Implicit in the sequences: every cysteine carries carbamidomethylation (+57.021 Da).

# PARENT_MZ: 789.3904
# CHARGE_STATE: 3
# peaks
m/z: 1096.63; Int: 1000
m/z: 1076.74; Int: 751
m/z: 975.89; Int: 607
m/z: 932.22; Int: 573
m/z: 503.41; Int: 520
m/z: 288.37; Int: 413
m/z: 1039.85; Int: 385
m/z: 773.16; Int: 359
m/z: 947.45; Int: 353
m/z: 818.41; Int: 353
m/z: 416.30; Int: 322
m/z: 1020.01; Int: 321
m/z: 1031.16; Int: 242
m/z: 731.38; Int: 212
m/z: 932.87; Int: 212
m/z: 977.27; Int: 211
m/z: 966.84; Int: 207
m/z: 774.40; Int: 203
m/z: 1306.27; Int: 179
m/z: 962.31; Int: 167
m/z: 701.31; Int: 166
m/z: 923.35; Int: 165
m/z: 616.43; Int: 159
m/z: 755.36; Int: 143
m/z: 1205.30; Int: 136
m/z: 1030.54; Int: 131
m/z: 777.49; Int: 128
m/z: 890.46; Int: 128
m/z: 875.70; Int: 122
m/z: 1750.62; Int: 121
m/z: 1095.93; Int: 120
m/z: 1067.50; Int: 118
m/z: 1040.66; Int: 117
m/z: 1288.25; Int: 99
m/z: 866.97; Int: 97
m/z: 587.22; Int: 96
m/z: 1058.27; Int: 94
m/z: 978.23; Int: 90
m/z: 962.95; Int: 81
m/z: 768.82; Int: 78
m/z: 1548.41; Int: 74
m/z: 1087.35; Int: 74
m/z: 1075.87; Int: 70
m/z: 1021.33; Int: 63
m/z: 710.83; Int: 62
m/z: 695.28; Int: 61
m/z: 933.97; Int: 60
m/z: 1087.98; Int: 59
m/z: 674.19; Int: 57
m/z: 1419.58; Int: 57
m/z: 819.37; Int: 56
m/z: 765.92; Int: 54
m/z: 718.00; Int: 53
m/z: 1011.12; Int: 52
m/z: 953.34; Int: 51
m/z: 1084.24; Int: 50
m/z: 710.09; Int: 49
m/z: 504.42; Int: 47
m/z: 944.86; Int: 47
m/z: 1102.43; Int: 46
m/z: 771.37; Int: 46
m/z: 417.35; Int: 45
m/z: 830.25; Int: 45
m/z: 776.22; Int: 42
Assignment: DVLDGSSVGFVETLESDLSQLR (confidence 0.99)
Formula: C101H164N26O39
Calculated mass: 2365.1649 Da
Matched intensity: 80%
Backbone bonds with an ion: 17 of 21
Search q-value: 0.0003
Observed mass: 2365.149 Da
Residues the ladder does not order: D1-V2, G5-S6, V11-E12, T13-L14
Fragment annotation: 288.37: y(2); 416.30: y(3); 503.41: y(4); 616.43: y(5); 731.38: y(6); 818.41: y(7); 947.45: y(8); 695.28: y(12)^2; 768.82: y(13)^2; 890.46: y(16)^2; 962.31: y(18)^2; 1020.01: y(19)^2; 1076.74: y(20)^2; 587.22: b(6); 674.19: b(7); 773.16: b(8); 830.25: b(9); 977.27: b(10); 1205.30: b(12); 1419.58: b(14); 1750.62: b(17); 875.70: b(17)^2; 932.22: b(18)^2; 975.89: b(19)^2; 1039.85: b(20)^2; 1096.63: b(21)^2; 1011.12: y(19)-H2O^2; 1067.50: y(20)-H2O^2; 755.36: b(8)-H2O; 701.31: b(14)-H2O^2; 765.92: b(15)-H2O^2; 866.97: b(17)-H2O^2; 923.35: b(18)-H2O^2; 966.84: b(19)-H2O^2; 1031.16: b(20)-H2O^2; 417.35: y(3) isotope; 504.42: y(4) isotope; 819.37: y(7) isotope; 978.23: b(10) isotope

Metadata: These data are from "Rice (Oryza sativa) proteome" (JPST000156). The sample is from Oryza sativa. Experimental condition: material: undifferentiated cultured cells; extract: tryptic digest; fraction: IEF fraction 1. The protease here was trypsin. Mass spectrometer used: LTQ Orbitrap. Fragment tolerance: 0.5 m/z.